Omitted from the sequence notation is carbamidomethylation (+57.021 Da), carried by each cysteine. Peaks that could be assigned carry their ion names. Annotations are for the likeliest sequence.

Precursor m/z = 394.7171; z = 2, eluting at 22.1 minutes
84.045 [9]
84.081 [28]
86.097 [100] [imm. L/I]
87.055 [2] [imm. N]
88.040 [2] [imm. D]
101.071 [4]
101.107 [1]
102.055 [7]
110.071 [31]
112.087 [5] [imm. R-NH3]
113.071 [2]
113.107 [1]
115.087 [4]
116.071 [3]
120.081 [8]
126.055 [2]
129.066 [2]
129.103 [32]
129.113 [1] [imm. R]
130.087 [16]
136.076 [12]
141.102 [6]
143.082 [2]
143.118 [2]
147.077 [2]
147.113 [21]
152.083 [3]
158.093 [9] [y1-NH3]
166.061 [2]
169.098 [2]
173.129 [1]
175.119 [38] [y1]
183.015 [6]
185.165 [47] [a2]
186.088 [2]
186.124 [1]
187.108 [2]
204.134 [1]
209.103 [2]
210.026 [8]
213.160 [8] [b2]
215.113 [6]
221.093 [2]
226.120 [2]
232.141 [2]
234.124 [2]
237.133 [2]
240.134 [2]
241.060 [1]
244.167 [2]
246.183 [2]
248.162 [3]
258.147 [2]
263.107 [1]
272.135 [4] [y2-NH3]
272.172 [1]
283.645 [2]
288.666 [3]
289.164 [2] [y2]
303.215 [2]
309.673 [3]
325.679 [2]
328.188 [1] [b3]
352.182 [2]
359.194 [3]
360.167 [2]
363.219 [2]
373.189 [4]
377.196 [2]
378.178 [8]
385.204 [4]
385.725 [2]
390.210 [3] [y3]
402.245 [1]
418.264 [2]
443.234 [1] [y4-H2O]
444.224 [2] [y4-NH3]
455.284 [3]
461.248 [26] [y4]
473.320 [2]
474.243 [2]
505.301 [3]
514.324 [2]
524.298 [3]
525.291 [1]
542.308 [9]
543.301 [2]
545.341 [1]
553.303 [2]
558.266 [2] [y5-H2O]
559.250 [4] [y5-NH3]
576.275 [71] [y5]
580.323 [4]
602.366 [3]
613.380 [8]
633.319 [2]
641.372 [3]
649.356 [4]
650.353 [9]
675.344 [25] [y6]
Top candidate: IVDATNR (secure)
Error: +1.1 ppm; Share of listed intensity explained: 49%; Cleavages seen: 6 of 6; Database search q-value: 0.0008; Measured neutral mass: 787.420 Da; Residues whose order the peaks leave open: none

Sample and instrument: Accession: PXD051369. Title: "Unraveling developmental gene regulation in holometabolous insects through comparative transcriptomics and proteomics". Sample source (organism): Bombyx mori. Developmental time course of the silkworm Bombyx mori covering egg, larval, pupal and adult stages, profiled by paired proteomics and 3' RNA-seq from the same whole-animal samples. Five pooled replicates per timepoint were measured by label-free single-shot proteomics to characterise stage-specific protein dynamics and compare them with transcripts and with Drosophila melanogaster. Experimental condition: material: whole animal; time: pupa, day 3 post-pupation; stage: pupa. The digesting enzyme was trypsin. Acquisition: HCD on Orbitrap Exploris 480.